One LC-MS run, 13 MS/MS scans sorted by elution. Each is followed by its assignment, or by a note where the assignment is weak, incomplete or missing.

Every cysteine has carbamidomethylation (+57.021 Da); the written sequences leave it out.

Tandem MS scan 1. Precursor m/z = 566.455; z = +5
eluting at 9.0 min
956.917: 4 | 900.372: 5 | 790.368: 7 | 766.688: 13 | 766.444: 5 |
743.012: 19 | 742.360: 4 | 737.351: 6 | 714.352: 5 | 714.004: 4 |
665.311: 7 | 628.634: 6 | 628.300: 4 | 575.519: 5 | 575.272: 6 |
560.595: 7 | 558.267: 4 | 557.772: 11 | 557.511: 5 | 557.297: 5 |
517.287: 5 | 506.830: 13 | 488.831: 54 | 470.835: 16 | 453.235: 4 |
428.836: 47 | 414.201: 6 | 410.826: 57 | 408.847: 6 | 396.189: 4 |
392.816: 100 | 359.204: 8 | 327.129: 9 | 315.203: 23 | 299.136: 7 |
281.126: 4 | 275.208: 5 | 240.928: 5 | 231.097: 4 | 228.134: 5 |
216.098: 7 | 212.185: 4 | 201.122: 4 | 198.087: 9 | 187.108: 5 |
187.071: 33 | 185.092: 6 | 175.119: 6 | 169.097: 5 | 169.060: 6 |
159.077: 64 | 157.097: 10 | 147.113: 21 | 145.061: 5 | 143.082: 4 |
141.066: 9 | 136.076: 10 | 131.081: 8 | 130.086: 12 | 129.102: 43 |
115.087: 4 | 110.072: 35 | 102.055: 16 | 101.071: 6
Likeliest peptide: DAEGSAASEQSHSHSHSDEISHNIPAK 90%
Identified fragments: 147.113 [y1] | 315.203 [y3] | 628.300 [y17^3] | 714.004 [y19^3] | 743.012 [y20^3] | 766.688 [y21^3] | 790.368 [y22^3] | 187.071 [b2] | 129.102 [y1-18] | 130.086 [y1-17] | 201.122 [y2-17] | 169.060 [b2-18] | 159.077 [a2] | 198.087 [int. GSA-18] | 216.098 [int. GSA] | 101.071 [immonium Q] | 102.055 [immonium E] | 110.072 [immonium H] | 628.634 [y17^3+i]

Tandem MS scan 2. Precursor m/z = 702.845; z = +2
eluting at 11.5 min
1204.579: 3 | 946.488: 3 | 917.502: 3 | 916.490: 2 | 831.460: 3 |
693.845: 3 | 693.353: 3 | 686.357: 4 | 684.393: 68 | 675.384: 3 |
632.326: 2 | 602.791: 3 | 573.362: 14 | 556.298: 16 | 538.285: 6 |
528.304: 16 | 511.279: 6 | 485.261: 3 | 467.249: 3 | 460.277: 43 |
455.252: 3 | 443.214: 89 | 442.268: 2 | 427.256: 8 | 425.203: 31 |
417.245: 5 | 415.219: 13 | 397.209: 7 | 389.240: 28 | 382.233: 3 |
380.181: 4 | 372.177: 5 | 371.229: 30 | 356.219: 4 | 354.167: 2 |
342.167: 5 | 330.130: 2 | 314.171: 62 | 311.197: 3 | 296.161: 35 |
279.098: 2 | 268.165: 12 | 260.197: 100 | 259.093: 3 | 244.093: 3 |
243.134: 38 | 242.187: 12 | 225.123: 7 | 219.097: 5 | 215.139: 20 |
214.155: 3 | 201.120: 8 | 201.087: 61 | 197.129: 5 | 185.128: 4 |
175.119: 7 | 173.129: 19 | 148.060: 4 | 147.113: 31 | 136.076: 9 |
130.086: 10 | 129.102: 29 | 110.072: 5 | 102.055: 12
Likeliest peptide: SLEEDAKNEELK 99%
Identified fragments: 147.113 [y1] | 260.197 [y2] | 389.240 [y3] | 632.326 [y5] | 831.460 [y7] | 946.488 [y8] | 1204.579 [y10] | 602.791 [y10^2] | 201.120 [b2] | 129.102 [y1-18] | 130.086 [y1-17] | 242.187 [y2-18] | 371.229 [y3-18] | 173.129 [a2] | 693.845 [prec-18^2] | 354.167 [int. LEE-18] | 372.177 [int. LEE] | 102.055 [immonium E]

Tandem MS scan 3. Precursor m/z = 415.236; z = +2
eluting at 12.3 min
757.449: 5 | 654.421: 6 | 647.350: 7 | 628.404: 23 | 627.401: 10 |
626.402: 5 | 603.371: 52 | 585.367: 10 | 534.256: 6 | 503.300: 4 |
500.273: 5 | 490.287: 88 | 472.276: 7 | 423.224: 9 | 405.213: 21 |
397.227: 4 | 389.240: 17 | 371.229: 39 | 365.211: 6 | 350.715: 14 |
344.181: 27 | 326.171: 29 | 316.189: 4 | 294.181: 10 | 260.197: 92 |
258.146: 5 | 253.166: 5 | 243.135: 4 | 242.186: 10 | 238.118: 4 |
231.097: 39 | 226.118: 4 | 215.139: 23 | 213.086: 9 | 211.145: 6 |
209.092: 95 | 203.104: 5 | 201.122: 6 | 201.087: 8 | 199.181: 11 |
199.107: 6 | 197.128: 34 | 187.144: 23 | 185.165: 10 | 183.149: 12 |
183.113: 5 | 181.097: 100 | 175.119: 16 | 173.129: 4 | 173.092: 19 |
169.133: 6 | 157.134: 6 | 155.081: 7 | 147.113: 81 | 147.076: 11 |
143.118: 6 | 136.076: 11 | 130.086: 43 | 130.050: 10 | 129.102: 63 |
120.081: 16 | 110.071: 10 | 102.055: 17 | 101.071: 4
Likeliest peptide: Q[Deamidated]TLPEIK 99%
Identified fragments: 147.113 [y1] | 260.197 [y2] | 389.240 [y3] | 350.715 [y6^2] | 231.097 [b2] | 344.181 [b3] | 129.102 [y1-18] | 130.086 [y1-17] | 242.186 [y2-18] | 371.229 [y3-18] | 213.086 [b2-18] | 326.171 [b3-18] | 423.224 [b4-18] | 102.055 [a1] | 203.104 [a2] | 316.189 [a3]

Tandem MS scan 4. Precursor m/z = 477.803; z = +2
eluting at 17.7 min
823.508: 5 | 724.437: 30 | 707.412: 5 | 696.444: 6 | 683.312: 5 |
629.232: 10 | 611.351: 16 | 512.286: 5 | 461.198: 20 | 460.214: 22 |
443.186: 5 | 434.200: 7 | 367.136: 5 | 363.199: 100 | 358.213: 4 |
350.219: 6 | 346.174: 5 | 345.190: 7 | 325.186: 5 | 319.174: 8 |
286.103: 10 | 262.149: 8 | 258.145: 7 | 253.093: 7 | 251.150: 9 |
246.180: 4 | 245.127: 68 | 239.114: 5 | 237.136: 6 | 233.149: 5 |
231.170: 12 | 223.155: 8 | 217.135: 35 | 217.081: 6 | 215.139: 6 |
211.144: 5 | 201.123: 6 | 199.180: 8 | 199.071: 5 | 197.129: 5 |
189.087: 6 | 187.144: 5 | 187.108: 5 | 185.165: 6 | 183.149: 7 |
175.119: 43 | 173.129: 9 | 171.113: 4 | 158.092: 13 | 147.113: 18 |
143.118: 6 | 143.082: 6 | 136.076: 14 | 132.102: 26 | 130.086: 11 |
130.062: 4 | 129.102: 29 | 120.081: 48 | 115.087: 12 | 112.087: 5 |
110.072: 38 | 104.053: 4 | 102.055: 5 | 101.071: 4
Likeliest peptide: KPVQTGIVL 45%
Identified fragments: 132.102 [y1] | 231.170 [y2] | 611.351 [b6] | 724.437 [b7] | 823.508 [b8] | 707.412 [b7-17] | 696.444 [a7] | 101.071 [immonium Q]

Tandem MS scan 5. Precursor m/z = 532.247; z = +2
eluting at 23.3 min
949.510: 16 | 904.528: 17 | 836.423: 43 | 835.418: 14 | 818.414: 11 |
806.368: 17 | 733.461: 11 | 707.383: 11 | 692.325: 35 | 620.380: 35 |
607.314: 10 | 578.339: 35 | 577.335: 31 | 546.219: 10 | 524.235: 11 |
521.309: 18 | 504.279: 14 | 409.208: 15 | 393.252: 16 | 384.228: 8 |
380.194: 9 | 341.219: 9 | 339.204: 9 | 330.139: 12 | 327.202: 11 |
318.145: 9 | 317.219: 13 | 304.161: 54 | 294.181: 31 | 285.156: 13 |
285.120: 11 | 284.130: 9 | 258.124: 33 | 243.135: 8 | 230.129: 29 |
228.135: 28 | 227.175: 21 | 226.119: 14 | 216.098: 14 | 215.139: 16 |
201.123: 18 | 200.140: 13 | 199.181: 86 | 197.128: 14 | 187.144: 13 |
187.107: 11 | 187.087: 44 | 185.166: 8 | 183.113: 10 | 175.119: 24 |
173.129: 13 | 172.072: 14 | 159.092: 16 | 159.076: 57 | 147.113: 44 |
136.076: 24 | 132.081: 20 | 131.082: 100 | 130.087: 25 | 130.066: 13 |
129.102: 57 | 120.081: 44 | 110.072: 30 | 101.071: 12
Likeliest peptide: AWNPADFDK 99%
Identified fragments: 147.113 [y1] | 409.208 [y3] | 524.235 [y4] | 692.325 [y6] | 806.368 [y7] | 258.124 [b2] | 129.102 [y1-18] | 130.087 [y1-17] | 230.129 [a2] | 120.081 [immonium F] | 159.092 [immonium W]

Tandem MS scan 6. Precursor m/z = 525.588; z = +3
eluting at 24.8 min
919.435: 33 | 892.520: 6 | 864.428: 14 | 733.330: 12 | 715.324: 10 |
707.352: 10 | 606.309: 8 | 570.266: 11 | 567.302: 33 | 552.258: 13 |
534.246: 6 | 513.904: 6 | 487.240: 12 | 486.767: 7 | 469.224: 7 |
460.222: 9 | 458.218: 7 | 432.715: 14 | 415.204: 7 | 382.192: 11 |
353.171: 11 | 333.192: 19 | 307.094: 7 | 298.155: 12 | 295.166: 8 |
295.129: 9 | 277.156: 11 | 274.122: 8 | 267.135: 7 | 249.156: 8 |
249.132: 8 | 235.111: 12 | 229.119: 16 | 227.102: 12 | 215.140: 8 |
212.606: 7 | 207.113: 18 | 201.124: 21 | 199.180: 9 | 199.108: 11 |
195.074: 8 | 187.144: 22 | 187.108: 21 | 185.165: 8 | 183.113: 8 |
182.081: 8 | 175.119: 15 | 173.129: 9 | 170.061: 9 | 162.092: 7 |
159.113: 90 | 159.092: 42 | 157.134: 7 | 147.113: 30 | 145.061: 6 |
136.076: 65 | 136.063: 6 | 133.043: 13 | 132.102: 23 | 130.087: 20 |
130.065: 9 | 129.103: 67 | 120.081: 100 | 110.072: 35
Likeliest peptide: NPEWKPDTCIWK selected as M+1 90%
Identified fragments: 147.113 [y1] | 333.192 [y2] | 606.309 [y4] | 707.352 [y5] | 919.435 [y7] | 460.222 [y7^2] | 487.240 [y11^3] | 129.103 [y1-18] | 130.087 [y1-17] | 195.074 [b2-17] | 133.043 [immonium C(cam)] | 159.092 [immonium W]

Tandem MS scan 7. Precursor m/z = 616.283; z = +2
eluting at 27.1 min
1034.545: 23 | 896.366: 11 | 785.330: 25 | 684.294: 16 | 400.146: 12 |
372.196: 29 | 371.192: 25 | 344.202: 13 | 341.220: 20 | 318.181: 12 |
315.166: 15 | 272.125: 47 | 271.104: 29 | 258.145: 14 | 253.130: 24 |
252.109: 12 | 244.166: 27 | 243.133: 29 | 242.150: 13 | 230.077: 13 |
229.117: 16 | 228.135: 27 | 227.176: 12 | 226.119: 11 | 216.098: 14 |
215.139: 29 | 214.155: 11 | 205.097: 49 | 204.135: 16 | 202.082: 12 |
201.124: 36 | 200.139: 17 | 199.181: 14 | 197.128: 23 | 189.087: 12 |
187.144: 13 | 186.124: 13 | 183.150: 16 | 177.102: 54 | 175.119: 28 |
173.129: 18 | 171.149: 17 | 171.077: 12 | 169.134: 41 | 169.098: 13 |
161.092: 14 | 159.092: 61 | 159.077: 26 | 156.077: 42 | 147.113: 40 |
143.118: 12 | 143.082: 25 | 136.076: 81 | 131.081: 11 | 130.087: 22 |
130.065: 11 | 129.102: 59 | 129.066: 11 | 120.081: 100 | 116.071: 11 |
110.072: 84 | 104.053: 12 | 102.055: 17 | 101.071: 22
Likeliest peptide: GFLETGNLEDH 90%
Identified fragments: 156.077 [y1] | 271.104 [y2] | 400.146 [y3] | 684.294 [y6] | 205.097 [b2] | 318.181 [b3] | 896.366 [y8-18] | 177.102 [a2] | 102.055 [immonium E] | 110.072 [immonium H] | 120.081 [immonium F]

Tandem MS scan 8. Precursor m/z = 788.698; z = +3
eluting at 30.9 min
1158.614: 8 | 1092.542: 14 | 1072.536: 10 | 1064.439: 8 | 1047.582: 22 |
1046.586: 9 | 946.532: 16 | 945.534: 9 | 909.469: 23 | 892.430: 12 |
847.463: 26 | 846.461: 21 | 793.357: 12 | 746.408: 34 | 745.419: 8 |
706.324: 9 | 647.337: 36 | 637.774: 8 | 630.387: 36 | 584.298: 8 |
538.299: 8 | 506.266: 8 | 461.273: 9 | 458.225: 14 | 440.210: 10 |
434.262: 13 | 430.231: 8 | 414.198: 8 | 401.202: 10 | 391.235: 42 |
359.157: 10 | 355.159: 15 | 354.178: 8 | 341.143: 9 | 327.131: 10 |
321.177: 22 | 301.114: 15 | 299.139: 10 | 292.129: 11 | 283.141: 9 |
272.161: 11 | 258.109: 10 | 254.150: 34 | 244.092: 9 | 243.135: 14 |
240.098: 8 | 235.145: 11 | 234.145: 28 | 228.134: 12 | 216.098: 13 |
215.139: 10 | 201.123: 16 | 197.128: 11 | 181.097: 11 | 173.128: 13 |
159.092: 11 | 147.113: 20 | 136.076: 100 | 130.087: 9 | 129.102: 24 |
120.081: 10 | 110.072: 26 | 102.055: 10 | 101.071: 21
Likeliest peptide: YQGYHADLNETYYVGENISK 90%
Identified fragments: 147.113 [y1] | 234.145 [y2] | 461.273 [y4] | 647.337 [y6] | 746.408 [y7] | 909.469 [y8] | 1072.536 [y9] | 292.129 [b2] | 129.102 [y1-18] | 130.087 [y1-17] | 637.774 [b11-18^2] | 301.114 [int. GEN] | 414.198 [int. ADLN] | 458.225 [int. LNET] | 101.071 [immonium Q] | 102.055 [immonium E] | 110.072 [immonium H] | 136.076 [immonium Y]

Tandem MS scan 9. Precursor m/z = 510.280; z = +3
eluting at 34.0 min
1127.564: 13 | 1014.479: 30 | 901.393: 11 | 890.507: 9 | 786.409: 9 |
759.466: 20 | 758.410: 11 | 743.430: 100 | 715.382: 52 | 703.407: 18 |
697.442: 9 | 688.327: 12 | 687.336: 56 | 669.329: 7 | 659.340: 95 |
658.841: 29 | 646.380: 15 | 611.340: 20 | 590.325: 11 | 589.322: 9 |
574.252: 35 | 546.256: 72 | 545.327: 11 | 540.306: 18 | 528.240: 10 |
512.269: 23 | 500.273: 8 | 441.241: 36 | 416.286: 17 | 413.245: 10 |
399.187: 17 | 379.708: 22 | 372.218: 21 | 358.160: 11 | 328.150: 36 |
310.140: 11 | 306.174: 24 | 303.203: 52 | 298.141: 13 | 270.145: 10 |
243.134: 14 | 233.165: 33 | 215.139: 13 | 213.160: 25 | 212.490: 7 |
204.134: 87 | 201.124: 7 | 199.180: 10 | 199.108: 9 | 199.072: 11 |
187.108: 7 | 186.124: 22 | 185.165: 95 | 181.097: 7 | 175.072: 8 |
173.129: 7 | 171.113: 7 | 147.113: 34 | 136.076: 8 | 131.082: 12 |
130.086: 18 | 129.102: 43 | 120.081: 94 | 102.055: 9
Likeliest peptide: VLEDMVVPTEIVGK 75%
Identified fragments: 147.113 [y1] | 204.134 [y2] | 303.203 [y3] | 416.286 [y4] | 545.327 [y5] | 646.380 [y6] | 743.430 [y7] | 372.218 [y7^2] | 658.841 [y12^2] | 715.382 [y13^2] | 213.160 [b2] | 687.336 [b6] | 786.409 [b7] | 129.102 [y1-18] | 130.086 [y1-17] | 186.124 [y2-18] | 187.108 [y2-17] | 669.329 [b6-18] | 185.165 [a2] | 659.340 [a6] | 758.410 [a7] | 171.113 [int. PT-28] | 181.097 [int. PT-18] | 199.108 [int. PT] | 215.139 [int. LE-28] | 243.134 [int. LE] | 310.140 [int. PTE-18] | 328.150 [int. PTE] | 358.160 [int. LED] | 540.306 [int. PTEIV] | 102.055 [immonium E]

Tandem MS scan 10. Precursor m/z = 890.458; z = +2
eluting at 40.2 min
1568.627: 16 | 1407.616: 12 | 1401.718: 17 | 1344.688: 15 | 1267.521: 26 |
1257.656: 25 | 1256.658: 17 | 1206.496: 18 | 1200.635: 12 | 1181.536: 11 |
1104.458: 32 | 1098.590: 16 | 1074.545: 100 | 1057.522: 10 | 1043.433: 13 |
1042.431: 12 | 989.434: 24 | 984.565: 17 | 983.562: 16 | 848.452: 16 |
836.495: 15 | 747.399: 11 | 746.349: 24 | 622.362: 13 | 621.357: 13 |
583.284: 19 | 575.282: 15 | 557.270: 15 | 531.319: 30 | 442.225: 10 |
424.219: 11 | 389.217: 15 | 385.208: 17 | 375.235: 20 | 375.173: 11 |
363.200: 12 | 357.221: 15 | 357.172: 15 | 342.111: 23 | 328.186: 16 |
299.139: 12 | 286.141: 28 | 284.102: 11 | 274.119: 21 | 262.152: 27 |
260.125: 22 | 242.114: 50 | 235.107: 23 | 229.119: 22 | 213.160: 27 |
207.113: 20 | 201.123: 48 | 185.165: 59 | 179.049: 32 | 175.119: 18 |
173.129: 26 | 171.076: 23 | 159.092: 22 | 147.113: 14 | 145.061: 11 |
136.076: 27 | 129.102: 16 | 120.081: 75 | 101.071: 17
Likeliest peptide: SLFSGTLPETGTSINQK 90%
Identified fragments: 147.113 [y1] | 389.217 [y3] | 747.399 [y7] | 848.452 [y8] | 1074.545 [y10] | 201.123 [b2] | 129.102 [y1-18] | 1057.522 [y10-17] | 575.282 [b6-18] | 173.129 [a2] | 242.114 [int. TGT-18] | 260.125 [int. TGT] | 101.071 [immonium Q] | 120.081 [immonium F]

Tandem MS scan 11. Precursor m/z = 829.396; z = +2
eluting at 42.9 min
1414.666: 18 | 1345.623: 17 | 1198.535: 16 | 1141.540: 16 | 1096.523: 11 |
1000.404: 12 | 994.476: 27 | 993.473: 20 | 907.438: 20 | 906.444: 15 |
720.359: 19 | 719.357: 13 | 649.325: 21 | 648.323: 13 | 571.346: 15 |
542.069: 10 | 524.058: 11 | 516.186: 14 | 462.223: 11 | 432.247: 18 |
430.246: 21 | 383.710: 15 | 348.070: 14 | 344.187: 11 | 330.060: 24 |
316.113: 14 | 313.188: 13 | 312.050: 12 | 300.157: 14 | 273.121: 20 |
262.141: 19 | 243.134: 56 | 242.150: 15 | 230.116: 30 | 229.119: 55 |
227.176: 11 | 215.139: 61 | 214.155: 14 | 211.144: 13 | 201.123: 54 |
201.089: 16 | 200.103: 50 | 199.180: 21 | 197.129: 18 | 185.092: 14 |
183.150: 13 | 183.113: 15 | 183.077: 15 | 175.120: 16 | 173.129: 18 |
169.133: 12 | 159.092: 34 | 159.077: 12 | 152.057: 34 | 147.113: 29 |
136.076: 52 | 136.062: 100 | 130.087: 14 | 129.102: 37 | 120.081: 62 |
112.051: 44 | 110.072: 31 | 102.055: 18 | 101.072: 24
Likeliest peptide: AQIFGSYNAFEPASR 60%
Identified fragments: 175.120 [y1] | 430.246 [y4] | 1141.540 [y10] | 1198.535 [y11] | 1345.623 [y12] | 200.103 [b2] | 313.188 [b3] | 183.077 [b2-17] | 101.072 [immonium Q] | 102.055 [immonium E] | 120.081 [immonium F] | 136.076 [immonium Y]

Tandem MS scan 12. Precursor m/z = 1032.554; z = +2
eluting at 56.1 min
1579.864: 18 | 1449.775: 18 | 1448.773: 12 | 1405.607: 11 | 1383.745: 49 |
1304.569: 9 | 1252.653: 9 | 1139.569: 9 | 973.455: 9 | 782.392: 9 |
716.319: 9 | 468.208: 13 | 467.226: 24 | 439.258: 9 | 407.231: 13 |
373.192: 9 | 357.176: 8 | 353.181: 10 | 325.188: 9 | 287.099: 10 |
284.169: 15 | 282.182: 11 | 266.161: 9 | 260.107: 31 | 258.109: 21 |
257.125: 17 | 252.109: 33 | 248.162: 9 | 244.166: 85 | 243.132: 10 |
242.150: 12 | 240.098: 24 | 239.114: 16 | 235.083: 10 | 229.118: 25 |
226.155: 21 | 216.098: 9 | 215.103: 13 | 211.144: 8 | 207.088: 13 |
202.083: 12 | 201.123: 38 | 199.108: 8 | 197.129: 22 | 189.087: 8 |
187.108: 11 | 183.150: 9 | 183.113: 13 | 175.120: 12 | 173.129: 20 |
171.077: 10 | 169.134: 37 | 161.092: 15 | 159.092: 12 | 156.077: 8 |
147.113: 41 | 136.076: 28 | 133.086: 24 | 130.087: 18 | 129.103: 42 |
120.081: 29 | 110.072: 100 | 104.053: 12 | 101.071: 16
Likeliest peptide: QQLDPVPGEVAVVVICNAR 60%
Identified fragments: 175.120 [y1] | 1383.745 [y13] | 1579.864 [y15] | 257.125 [b2] | 239.114 [b2-18] | 240.098 [b2-17] | 353.181 [b3-17] | 467.226 [b4-18] | 468.208 [b4-17] | 101.071 [a1]

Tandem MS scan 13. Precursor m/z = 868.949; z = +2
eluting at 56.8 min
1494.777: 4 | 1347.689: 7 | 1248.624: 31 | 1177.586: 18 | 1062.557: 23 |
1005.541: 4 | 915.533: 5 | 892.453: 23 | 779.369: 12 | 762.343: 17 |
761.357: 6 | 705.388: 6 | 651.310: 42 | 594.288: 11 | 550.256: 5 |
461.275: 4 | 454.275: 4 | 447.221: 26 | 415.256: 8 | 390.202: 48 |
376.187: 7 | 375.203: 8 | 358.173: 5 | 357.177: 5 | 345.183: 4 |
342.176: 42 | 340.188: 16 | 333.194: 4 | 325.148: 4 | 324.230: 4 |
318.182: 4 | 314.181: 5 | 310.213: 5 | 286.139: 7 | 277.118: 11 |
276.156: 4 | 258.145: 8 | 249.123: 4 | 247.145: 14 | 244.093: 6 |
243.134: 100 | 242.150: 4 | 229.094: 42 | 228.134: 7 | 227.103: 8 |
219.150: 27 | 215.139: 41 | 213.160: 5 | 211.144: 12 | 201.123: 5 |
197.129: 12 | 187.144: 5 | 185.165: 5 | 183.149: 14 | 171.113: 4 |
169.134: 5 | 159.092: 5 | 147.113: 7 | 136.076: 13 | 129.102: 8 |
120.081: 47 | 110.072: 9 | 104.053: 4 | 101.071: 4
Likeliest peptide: IEFVADGLLQGFGNEK 99%
Identified fragments: 147.113 [y1] | 276.156 [y2] | 447.221 [y4] | 594.288 [y5] | 651.310 [y6] | 779.369 [y7] | 892.453 [y8] | 1005.541 [y9] | 1062.557 [y10] | 1177.586 [y11] | 1248.624 [y12] | 243.134 [b2] | 390.202 [b3] | 1347.689 [b13] | 129.102 [y1-18] | 258.145 [y2-18] | 761.357 [y7-18] | 762.343 [y7-17] | 215.139 [a2] | 171.113 [int. VA] | 219.150 [int. FV-28] | 242.150 [int. LQ] | 244.093 [int. NE] | 247.145 [int. FV] | 249.123 [int. EF-28] | 277.118 [int. EF] | 286.139 [int. VAD] | 318.182 [int. FVA] | 357.177 [int. ADGL] | 376.187 [int. EFV] | 101.071 [immonium Q] | 120.081 [immonium F]

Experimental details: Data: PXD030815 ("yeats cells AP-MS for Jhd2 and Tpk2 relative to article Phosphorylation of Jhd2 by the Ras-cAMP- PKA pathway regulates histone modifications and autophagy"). The sample was taken from Saccharomyces cerevisiae. The study asks how glucose availability, via the Ras-cAMP-PKA pathway, regulates histone H3K4 trimethylation through phosphorylation of the demethylase Jhd2 by the PKA subunit Tpk2. Affinity purification-mass spectrometry of tagged Jhd2 and Tpk2 from yeast was used to find interacting proteins and to map Jhd2 phosphorylation sites (S321, S340). Digestion enzyme: trypsin. Acquisition details: instrument Q Exactive HF, fragmentation HCD.